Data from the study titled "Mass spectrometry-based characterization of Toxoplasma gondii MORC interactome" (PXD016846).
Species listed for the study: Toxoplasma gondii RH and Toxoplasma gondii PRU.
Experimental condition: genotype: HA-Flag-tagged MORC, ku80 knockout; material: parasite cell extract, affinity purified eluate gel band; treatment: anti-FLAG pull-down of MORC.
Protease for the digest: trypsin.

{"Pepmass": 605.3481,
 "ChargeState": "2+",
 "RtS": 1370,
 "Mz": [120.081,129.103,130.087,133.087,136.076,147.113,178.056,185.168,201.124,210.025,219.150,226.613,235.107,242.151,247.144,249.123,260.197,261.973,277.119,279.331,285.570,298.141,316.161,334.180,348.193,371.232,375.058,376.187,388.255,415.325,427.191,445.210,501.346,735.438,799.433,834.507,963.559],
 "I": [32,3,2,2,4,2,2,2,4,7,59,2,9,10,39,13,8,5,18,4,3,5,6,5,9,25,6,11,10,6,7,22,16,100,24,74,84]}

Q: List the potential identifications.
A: VFEVSFIQLK, probability 99%

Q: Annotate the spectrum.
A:
* 147.113 = y1
* 260.197 = y2
* 388.255 = y3
* 501.346 = y4
* 735.438 = y6
* 834.507 = y7
* 963.559 = y8
* 247.144 = b2
* 376.187 = b3
* 129.103 = y1-H2O
* 130.087 = y1-NH3
* 371.232 = y3-NH3
* 219.150 = a2
* 348.193 = a3
* 235.107 = SF internal
* 242.151 = IQ internal
* 249.123 = FE-CO internal
* 277.119 = FE internal
* 120.081 = F immonium

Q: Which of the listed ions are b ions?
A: b2 and b3.